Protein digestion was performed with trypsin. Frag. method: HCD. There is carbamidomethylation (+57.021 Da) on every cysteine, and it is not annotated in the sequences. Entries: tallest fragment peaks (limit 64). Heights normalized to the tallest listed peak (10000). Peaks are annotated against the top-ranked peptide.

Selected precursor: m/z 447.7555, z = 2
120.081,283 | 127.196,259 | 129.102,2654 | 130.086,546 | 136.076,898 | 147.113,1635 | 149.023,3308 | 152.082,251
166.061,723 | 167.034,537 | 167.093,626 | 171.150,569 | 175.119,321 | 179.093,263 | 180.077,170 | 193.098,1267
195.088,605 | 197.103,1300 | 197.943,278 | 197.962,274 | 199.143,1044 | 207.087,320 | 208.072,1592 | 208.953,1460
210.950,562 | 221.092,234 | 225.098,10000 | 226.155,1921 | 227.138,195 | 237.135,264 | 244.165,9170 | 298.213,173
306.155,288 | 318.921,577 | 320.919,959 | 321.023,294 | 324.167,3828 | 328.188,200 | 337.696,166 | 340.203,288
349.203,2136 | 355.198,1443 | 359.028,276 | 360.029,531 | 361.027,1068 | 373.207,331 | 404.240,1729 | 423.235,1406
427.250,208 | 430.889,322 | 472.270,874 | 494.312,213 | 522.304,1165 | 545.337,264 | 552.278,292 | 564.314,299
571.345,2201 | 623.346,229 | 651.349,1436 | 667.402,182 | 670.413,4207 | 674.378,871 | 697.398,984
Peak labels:
225.098  b2
244.165  y2
670.413  y6
324.167  b3
129.102  y1-H2O
571.345  y5
226.155  y2-H2O
404.240  y7²⁺
147.113  y1
355.198  y3-H2O
651.349  b6
423.235  b4
197.103  a2
522.304  b5
199.143  int. VV
171.150  int. VV-CO
130.086  y1-NH3
373.207  y3
207.087  b2-H2O
306.155  b3-H2O
237.135  int. HV
494.312  a5
328.188  int. VVE
227.138  y2-NH3
298.213  int. VVV
Potential peptides:
1. SHVVVEPK (prob. 99%)
Modifications: none | Molecular formula: C40H67N11O12 | Mass error: -0.7 ppm | Share of listed intensity explained: 66% | Cleavages seen: 7 of 7 | Specificity: one end was not made by the enzyme